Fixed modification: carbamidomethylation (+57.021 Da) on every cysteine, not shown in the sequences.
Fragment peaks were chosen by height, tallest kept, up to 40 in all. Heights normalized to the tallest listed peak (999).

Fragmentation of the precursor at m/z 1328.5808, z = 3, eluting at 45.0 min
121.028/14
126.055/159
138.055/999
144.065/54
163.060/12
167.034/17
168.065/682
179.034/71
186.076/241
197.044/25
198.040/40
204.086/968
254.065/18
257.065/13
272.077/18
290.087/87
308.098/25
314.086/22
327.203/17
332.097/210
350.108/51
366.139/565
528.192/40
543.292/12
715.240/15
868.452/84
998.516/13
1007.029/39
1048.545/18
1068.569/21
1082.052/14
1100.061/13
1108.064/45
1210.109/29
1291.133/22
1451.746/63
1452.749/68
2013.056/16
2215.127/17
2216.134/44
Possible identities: unknown
Observed mass: 3982.721 Da

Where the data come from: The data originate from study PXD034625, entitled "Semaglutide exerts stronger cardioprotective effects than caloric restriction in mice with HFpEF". The origin of the sample is Mus musculus. Experimental condition: material: blood plasma. Proteolysis: trypsin. The data were collected using HCD fragmentation.